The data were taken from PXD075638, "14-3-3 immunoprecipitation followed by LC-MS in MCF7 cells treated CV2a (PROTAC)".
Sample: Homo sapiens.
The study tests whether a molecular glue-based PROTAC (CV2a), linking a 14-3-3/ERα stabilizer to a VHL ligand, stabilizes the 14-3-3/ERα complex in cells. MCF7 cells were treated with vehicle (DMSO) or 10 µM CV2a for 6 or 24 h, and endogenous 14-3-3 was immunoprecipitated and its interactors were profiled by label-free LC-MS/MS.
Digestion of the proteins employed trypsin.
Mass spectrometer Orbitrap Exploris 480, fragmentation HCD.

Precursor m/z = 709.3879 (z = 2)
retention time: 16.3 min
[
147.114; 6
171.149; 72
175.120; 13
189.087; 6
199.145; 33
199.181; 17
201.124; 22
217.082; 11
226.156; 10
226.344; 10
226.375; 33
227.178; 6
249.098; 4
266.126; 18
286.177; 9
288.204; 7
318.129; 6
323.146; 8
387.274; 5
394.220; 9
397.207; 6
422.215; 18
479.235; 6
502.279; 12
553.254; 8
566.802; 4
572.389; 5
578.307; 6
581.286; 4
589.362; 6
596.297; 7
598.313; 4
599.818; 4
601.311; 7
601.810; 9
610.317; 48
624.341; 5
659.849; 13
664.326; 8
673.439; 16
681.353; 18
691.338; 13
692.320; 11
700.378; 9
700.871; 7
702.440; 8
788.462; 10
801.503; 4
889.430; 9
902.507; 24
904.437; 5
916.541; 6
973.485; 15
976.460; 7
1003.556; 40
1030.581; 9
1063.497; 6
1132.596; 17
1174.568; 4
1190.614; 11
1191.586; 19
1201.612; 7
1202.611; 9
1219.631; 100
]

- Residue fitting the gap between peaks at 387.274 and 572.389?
  A residue mass of 185.116, that of lysine (K) with carbamidomethylation, matches the observed gap of 185.115.

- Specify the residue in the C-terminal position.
  The residue is arginine (R).

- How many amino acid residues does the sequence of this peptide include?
  Peptide length = 12 residues.

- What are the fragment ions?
  175.120 -> y1, 288.204 -> y2, 387.274 -> y3, 572.389 -> y4, 673.439 -> y5, 788.462 -> y6, 902.507 -> y7, 1003.556 -> y8, 502.279 -> y8^2, 1132.596 -> y9, 566.802 -> y9^2, 1219.631 -> y10, 610.317 -> y10^2, 659.849 -> y11^2, 199.145 -> b2, 286.177 -> b3, 1201.612 -> y10-H2O, 1202.611 -> y10-NH3, 601.311 -> y10-H2O^2, 601.810 -> y10-NH3^2, 397.207 -> b4-H2O, 171.149 -> a2, 700.378 -> p-H2O^2, 700.871 -> p-NH3^2, 189.087 -> internal-SE-CO, 217.082 -> internal-SE, 318.129 -> internal-SET

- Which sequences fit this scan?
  {"VVSETNDTK(cam)VLR": "90%"}